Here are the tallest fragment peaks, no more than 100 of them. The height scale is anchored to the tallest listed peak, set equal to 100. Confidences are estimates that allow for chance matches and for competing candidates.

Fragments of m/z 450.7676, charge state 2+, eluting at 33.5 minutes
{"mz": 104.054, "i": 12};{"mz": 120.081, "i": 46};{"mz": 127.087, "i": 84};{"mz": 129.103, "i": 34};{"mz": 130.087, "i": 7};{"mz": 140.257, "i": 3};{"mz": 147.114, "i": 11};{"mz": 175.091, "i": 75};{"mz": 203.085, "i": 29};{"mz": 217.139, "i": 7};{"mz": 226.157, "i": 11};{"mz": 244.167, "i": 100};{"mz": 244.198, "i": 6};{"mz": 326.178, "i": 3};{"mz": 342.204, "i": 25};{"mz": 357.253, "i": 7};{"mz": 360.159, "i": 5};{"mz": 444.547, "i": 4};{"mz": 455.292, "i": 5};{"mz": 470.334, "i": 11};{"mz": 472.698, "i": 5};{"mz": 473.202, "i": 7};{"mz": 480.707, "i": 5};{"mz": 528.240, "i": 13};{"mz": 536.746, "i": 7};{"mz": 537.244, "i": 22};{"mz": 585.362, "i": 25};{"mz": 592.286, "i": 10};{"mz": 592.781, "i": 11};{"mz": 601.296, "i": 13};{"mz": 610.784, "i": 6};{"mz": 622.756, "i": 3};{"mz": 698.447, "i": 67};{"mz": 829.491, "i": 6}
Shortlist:
  AMLDLLPK - firm
From protein: Aldehyde ferredoxin oxidoreductase (GFC01_00380, A0A6N7ILA7); Residues: 386-393; Measured neutral mass: 899.521 Da; Residues the ladder does not order: none
Ion assignments: y2 at 244.17, a2 at 175.09, y6 at 698.45, y1-H2O at 129.10, b2 at 203.09, y5 at 585.36, internal-LDL at 342.20, imm(M) at 104.05, y4 at 470.33, y2-H2O at 226.16, y1 at 147.11, y3 at 357.25, y1-NH3 at 130.09, y7 at 829.49, internal-MLD at 360.16

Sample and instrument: The material is from Desulfofundulus sp. TPOSR. Protein digestion was performed with trypsin. Acquisition details: instrument Orbitrap Exploris 480, fragmentation HCD.